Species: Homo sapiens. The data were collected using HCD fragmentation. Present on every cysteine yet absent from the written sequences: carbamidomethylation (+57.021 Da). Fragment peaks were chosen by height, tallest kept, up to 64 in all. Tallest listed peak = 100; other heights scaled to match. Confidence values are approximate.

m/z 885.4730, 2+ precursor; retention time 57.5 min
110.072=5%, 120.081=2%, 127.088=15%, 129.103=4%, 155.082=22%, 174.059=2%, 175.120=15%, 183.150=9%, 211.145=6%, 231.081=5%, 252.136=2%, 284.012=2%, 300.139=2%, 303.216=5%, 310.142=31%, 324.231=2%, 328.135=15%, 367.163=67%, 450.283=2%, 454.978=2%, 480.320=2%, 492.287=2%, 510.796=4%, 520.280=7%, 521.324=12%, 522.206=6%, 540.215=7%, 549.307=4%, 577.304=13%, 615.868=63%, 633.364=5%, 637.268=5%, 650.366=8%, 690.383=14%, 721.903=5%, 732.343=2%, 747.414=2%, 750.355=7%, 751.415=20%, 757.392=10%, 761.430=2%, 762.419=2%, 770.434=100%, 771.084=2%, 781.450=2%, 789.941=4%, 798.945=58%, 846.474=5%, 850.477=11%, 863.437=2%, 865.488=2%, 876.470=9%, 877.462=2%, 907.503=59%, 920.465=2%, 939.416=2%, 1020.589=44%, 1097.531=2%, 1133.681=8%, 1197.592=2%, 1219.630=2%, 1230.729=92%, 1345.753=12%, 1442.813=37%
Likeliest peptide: (ac)-MGPPDPILGVTEAFKR (confidence 0.99)
Molecular formula: C80H128N20O23S; Calculated monoisotopic mass: 1768.9182 Da; Explained intensity: 91%; Cleavages seen: 15 of 15; Taxon: Homo sapiens; Order not shown by the fragments: none
Labelled peaks: {"y1": 175.120, "y2": 303.216, "y3": 450.283, "y4": 521.324, "y5": 650.366, "y6": 751.415, "y7": 850.477, "y8": 907.503, "y9": 1020.589, "y9 2+": 510.796, "y10": 1133.681, "y11": 1230.729, "y11 2+": 615.868, "y12": 1345.753, "y13": 1442.813, "y13 2+": 721.903, "y14 2+": 770.434, "y15 2+": 798.945, "b1": 174.059, "b2": 231.081, "b3": 328.135, "b5": 540.215, "b6": 637.268, "b7": 750.355, "b8": 863.437, "b9": 920.465, "y14-H2O 2+": 761.430, "y15-H2O 2+": 789.941, "b5-H2O": 522.206, "b7-H2O": 732.343, "a3": 300.139, "prec-H2O 2+": 876.470, "internal GP-CO": 127.088, "internal GP": 155.082, "internal PI-CO": 183.150, "internal PI": 211.145, "internal GPP": 252.136, "internal PPD": 310.142, "internal PIL": 324.231, "internal GPPD": 367.163, "internal PILGV": 480.320, "internal PPDPI": 520.280, "internal PPDPIL": 633.364, "immonium F": 120.081}